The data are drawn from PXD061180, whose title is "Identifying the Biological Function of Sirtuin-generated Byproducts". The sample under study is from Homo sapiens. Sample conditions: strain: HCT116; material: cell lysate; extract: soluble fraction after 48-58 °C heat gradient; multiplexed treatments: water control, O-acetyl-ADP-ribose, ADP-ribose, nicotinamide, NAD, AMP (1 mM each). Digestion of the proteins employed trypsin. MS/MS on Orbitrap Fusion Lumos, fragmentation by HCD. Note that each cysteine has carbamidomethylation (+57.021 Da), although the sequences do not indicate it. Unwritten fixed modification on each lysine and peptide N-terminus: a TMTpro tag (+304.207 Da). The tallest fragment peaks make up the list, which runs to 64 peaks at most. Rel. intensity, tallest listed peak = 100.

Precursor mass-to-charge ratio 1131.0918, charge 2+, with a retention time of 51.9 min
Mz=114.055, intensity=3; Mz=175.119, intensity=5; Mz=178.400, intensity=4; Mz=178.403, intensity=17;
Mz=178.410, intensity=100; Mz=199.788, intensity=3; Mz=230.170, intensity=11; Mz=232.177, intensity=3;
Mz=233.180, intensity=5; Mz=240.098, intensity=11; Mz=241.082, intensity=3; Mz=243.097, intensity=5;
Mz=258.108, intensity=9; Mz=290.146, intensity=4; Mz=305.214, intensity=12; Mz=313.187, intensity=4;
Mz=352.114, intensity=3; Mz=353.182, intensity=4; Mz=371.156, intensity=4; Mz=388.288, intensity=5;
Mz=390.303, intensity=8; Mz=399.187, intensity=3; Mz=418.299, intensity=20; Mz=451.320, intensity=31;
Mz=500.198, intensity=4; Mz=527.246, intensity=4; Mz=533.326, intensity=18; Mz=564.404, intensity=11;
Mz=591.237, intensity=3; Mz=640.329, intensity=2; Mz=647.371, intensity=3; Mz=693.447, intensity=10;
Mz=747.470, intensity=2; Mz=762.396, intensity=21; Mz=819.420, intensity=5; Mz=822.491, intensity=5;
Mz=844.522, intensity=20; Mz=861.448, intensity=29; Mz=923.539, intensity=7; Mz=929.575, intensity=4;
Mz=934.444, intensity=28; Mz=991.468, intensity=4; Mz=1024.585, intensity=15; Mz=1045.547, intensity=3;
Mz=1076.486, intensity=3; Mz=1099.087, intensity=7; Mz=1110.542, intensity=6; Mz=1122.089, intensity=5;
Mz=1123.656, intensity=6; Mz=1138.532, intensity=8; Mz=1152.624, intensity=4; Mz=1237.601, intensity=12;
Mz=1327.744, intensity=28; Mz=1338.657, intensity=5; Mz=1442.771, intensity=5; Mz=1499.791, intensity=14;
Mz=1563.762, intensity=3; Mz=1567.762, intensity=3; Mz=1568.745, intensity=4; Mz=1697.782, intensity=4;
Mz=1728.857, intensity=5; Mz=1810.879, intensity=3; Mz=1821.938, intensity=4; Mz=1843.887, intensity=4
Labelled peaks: 451.320 y1 +K | 564.404 y2 +L | 693.447 y3 +E | 822.491 y4 +E | 923.539 y5 +T | 1024.585 y6 +T | 1123.656 y7 +V | 1327.744 y9 +GF | 1442.771 y10 +D | 1499.791 y11 +G | 1728.857 y13 +ND | 1843.887 y14 +D | 418.299 b1 +I | 533.326 b2 +D | 647.371 b3 +N | 762.396 b4 +D | 819.420 b5 +G | 934.444 b6 +D | 991.468 b7 +G | 1138.532 b8 +F | 1237.601 b9 +V | 1338.657 b10 +T | 1568.745 b12 +TE | 1697.782 b13 +E | 1810.879 b14 +L | 390.303 a1 | 1110.542 a8 | 1122.089 prec-18^2 | 305.214 tag ion
Peptide call: IDNDGDGFVTTEELK
Match confidence: secure, 99%
Mods: only the fixed ones
Monoisotopic mass: 2260.1720 Da
Mass error: -1.3 ppm
Share of listed intensity explained: 51%
Backbone bonds with an ion: 14 of 14
Protein's organism: Homo sapiens
Neutral mass: 2260.169 Da